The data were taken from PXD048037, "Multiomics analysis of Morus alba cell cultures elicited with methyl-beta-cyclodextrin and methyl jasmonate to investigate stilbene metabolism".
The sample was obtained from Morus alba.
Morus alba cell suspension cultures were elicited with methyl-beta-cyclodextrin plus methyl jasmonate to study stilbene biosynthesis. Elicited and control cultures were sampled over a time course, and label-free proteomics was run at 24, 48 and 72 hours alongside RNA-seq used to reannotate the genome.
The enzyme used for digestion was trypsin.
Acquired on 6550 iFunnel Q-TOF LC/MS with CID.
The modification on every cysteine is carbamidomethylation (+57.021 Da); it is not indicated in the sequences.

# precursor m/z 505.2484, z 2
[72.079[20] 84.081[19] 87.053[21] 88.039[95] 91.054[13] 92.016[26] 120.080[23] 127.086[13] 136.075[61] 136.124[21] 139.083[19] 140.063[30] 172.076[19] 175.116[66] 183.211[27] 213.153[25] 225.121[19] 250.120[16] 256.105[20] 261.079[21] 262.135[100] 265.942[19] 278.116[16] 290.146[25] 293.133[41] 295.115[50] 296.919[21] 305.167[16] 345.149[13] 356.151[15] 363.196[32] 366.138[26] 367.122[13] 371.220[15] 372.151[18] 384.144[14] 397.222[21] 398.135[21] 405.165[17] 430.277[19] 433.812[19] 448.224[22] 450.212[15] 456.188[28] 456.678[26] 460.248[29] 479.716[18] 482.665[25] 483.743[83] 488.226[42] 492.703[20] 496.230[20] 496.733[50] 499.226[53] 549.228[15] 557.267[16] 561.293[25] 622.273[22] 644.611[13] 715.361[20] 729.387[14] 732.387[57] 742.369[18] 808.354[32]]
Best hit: NYK(+43.01)GLEDK, 80%; else NYKGLEDK(+43.01), 10%
Same sequence; the site is what is uncertain.
Source protein: glutathione transferase (L484_005714, W9QWL1)
Observed mass: 1008.482 Da
Fragment ions for the leading candidate:
262.135	y2
88.039	immonium D
136.075	immonium Y
732.387	y6
496.733	precursor-NH3²⁺
488.226	b4-H2O
561.293	y5
448.224	y7²⁺
715.361	y6-NH3
84.081	immonium K-NH3
278.116	b2
250.120	a2